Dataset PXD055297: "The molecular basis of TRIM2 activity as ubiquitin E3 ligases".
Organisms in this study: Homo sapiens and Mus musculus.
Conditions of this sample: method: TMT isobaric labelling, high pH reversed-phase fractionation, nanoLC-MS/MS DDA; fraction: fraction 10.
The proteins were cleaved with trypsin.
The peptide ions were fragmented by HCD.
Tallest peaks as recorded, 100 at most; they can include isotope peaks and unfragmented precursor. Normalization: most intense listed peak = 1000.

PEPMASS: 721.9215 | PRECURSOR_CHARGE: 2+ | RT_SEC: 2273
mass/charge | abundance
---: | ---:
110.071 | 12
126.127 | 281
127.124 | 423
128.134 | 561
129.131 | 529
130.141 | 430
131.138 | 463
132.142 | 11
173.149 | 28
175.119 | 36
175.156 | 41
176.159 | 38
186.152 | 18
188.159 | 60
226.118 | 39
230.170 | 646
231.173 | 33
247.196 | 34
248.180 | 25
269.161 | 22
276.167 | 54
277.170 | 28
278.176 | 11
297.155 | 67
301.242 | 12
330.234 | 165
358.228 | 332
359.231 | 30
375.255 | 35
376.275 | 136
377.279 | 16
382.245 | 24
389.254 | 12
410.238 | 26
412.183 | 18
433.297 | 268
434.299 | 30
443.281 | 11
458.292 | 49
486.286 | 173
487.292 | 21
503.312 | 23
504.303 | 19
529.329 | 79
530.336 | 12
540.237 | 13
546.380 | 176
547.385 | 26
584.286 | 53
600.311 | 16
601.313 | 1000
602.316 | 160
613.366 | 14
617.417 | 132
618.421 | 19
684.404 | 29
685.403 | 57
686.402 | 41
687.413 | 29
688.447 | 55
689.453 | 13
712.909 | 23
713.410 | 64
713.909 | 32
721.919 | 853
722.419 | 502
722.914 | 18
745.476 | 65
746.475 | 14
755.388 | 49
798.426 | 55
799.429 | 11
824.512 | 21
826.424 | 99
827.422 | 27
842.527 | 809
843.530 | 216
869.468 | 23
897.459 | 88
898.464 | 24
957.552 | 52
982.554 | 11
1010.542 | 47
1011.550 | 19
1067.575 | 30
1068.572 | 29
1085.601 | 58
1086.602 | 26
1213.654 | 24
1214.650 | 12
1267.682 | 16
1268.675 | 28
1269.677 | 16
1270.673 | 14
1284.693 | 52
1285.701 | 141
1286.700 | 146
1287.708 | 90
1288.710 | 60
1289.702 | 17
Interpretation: [+229.1629]-QQDPGAALGK[+229.1629]
How sure: confident, 99%
Modifications: a TMT 6/10/11-plex tag on the N-terminus and a TMT 6/10/11-plex tag on K10
Chemical formula: C57[13C]8H109N15[15N]2O19
Calculated monoisotopic mass: 1441.8295 Da
Precursor error: -0.7 ppm
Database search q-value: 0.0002
Neutral mass: 1441.828 Da
Residues the ladder does not order: none
Annotated peaks: y1 (376.28), y2 (433.30), y3 (546.38), y4 (617.42), y5 (688.45), y6 (745.48), y7 (842.53), y8 (957.55), b1 (358.23), b2 (486.29), b3 (601.31), b5 (755.39), b6 (826.42), b7 (897.46), b8 (1010.54), b9 (1067.58), b3-NH3 (584.29), a1 (330.23), a2 (458.29), a6 (798.43), a7 (869.47), a8 (982.55), prec-H2O(2+) (712.91), prec-NH3(2+) (713.41), prec(2+) (721.92), internal PGA (226.12), internal PGAA (297.16), internal PGAAL (410.24), whole tag (230.17), reporter (126.13), reporter (127.12), reporter (128.13), reporter (129.13), reporter (130.14), reporter (131.14), reporter isotope (132.14), whole tag isotope (231.17), b1 isotope (359.23), y1 isotope (377.28), y2 isotope (434.30), b2 isotope (487.29), y3 isotope (547.39), b3 isotope (602.32), y4 isotope (618.42), y5 isotope (689.45), prec-NH3(2+) isotope (713.91), prec(2+) isotope (722.42), y6 isotope (746.48), a6 isotope (799.43), b6 isotope (827.42), y7 isotope (843.53), b7 isotope (898.46), b8 isotope (1011.55), b9 isotope (1068.57)